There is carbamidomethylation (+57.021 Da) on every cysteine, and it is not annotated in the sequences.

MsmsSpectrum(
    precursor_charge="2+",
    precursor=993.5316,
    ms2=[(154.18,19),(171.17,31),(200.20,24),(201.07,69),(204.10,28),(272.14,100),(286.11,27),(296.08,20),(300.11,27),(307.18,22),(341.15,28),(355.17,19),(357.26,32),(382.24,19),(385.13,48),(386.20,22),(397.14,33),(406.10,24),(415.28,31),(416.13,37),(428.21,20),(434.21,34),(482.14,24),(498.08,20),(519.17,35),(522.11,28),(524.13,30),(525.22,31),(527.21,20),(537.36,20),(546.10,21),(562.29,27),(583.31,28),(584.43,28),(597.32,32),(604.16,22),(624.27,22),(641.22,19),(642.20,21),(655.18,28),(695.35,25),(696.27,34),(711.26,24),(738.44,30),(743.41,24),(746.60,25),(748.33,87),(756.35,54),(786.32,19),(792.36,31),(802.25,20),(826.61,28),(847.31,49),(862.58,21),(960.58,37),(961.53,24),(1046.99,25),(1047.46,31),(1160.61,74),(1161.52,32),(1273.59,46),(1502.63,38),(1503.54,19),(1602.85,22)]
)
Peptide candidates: {"AEALVNDILSLVWQETGK": "99%"}
Mods: none
Formula: C89H144N22O29
Intensity explained: 43%
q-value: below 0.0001
Protein: Band 7 protein (Tery_0314, Q119N4)
Position in protein: 357-374
Observed mass: 1985.049 Da
Residues the ladder does not order: A1-E2, N6-D7, E15-T16, G17-K18
Peak labels: 201.07 -> b2, 204.10 -> y2, 272.14 -> b3, 385.13 -> b4, 434.21 -> y4, 524.13 -> y9 2+, 562.29 -> y5, 695.35 -> b7-H2O, 696.27 -> b7-NH3, 748.33 -> y6, 826.61 -> b8, 847.31 -> y7, 960.58 -> y8, 961.53 -> y8 iso1, 1047.46 -> y9, 1160.61 -> y10, 1161.52 -> y10 iso1, 1273.59 -> y11, 1502.63 -> y13, 1503.54 -> y13 iso1

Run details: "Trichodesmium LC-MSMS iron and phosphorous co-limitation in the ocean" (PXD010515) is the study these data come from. Biological source: Trichodesmium erythraeum IMS101. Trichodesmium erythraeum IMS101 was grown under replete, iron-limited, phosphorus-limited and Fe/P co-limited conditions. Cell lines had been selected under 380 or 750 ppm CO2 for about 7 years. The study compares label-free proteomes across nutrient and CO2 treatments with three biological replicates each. Sample details: strain: IMS101. The digesting enzyme was trypsin. The data come from Orbitrap Fusion. The fragment scans are low resolution (about ±0.5 m/z).